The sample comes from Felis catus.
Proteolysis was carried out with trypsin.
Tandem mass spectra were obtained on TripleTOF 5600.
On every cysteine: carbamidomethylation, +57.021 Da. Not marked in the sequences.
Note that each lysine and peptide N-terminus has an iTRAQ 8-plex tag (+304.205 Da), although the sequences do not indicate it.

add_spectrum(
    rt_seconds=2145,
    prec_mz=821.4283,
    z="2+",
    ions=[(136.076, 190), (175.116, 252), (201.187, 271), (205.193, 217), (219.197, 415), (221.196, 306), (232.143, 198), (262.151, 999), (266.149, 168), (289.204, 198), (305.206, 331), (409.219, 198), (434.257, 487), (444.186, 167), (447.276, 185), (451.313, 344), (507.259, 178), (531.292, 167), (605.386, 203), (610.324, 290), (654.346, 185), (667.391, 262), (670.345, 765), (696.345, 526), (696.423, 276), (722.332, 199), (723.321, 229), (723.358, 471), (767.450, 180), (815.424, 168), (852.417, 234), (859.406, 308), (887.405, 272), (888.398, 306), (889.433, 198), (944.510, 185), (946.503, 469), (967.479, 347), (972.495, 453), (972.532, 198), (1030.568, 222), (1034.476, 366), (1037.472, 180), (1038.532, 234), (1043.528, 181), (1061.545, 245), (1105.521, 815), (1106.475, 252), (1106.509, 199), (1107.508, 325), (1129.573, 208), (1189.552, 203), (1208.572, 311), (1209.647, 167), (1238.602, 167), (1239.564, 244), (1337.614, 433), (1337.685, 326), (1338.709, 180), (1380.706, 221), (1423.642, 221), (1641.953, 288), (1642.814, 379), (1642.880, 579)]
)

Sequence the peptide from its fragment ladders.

The 2+ precursor ion, m/z 821.4283, has neutral mass 1640.842 Da.

y series, reading in from the C-terminus, initial value water plus a proton (19.018):
y1 175.116: +156.098 = R
y2 262.151: +87.035 = S
y ion 670.345: +408.194 = an unresolved gap
y ion 946.503: +276.158 = a gap that could be L/I + Y
y ion 1061.545: +115.042 = D
From the last y ion to the intact peptide (MH+): 580.30 = a gap that could be E + F, after taking off the terminal +304.21

Starting from a proton (1.007), the b series reads from the N-terminus:
b1 434.257: +433.250 = E with the terminal +304.21
b3 696.345: +262.088 = a gap that could be D + F, or M + M
b4 859.406: +163.061 = Y
b5 972.495: +113.089 = L/I
b ion 1380.706: +408.211 = an unresolved gap
MH+ less water exceeds the last b ion by 243.13, corresponding to a gap that could be R + S

Joining the ladders at b 434.257 and y 1061.545: 147.05 = F

So far the sequence reads EFDYL[gap 408.211]SR, with masses in place of the unread parts. I and L are not distinguished.

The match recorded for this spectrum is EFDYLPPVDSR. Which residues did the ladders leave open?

PPVD accounts for the 408.211 gap (calc. 408.201).
The peptide's calculated mass is 1640.835 Da.

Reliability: near certain
Fragment ions: 262.151 = y2, 670.345 = y6, 696.345 = b3, 434.257 = b1, 946.503 = y8, 972.495 = b5, 1208.572 = y10, 859.406 = b4, 175.116 = y1, 1061.545 = y9, 1380.706 = b9, 136.076 = immonium Y, 1043.528 = y9-18